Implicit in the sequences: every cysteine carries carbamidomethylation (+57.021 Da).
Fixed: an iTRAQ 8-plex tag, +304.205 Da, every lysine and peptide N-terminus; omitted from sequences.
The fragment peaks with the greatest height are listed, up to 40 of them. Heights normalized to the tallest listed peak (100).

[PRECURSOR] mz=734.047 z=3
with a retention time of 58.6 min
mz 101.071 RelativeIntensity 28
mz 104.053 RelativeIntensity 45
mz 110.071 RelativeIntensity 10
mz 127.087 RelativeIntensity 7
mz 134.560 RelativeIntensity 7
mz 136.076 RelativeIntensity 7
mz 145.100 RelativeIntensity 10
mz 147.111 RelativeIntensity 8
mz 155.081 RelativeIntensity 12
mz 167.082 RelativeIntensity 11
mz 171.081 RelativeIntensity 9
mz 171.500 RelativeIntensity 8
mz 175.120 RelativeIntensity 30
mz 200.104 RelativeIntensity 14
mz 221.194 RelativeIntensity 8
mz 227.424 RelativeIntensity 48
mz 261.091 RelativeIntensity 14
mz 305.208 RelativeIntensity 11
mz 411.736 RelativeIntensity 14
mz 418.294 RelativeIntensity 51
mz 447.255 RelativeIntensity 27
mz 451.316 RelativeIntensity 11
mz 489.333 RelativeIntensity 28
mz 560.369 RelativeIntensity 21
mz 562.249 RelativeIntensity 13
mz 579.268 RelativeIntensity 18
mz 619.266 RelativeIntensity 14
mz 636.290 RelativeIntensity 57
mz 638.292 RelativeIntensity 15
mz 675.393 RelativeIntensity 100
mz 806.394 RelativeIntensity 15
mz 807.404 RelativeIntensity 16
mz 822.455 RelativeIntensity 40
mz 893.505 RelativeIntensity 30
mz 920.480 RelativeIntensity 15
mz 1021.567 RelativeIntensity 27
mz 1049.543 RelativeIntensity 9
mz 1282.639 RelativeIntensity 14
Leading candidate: LAADFAQMELAVGPFCR [99%]
Modifications: only the fixed ones; Chemical formula: C91[13C]7H154N25[15N]O27S2; Calculated monoisotopic mass: 2199.1123 Da; Matched intensity: 69%; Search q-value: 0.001; Source protein: Conserved oligomeric Golgi complex subunit 5 (COG5, A0A452G2U8); Protein positions: 691-707; Residues whose order the peaks leave open: M8-L10, A11-V12, P14-C16
Assignments: 101.071: immonium Q, 104.053: immonium M, 127.087: int GP-CO, 155.081: int GP, 175.120: y1, 200.104: int AQ, 261.091: int ME, 418.294: b1, 489.333: b2, 560.369: b3, 562.249: y4-NH3, 579.268: y4, 619.266: y5-NH3, 636.290: y5, 675.393: b4, 806.394: y7, 822.455: b5, 893.505: b6, 1021.567: b7

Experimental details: Origin (species): Capra hircus. Ovarian proteins extracted, trypsin digested, iTRAQ labelled and pooled; Easy-nLC 1200 C18 nano-LC (60 min gradient) coupled to Orbitrap Exploris 480, nano-ESI positive, data-dependent acquisition with HCD. The sample: strain: Anhui white goat; material: ovary; itraq mix: prepubertal and pubertal ovaries. The digestion used trypsin.